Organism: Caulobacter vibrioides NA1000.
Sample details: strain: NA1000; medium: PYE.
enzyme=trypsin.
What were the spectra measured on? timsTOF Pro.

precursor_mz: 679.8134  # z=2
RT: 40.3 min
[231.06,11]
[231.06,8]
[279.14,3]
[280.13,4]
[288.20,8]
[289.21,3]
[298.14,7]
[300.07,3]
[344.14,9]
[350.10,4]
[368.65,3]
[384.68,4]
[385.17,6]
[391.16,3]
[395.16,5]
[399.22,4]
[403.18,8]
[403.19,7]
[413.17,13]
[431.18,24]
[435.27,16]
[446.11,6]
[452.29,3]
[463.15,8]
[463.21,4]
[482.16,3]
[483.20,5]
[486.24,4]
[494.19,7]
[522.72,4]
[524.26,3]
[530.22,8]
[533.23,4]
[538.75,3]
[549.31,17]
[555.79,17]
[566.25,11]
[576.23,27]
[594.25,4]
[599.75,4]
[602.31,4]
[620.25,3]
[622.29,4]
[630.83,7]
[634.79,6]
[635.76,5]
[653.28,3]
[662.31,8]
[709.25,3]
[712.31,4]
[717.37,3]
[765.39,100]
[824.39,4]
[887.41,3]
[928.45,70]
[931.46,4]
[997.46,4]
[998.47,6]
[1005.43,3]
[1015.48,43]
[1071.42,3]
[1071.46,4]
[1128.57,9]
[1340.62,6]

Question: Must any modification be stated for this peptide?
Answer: Yes, the peptide has deamidation on N1.

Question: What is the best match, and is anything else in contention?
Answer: N[+0.9840]DLSYSENFLR, probability 0.99

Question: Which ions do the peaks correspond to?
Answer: 231.06 [b2], 288.20 [y2], 344.14 [b3], 391.16 [internal-ENF], 403.18 [a4], 413.17 [b4-18], 431.18 [b4], 435.27 [y3], 494.19 [internal-YSEN], 549.31 [y4], 555.79 [y9-18^2+], 566.25 [a5], 576.23 [b5-18], 594.25 [b5], 622.29 [y10^2+], 765.39 [y6], 928.45 [y7], 997.46 [y8-18], 998.47 [y8-17], 1015.48 [y8], 1071.42 [b9], 1128.57 [y9]

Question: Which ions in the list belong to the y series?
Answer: y2, y3, y4, y6, y7, y8, y9 and y10.

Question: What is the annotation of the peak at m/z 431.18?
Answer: The peak at m/z 431.18 is b4: the first 4 residues (NDLS), charge 1+.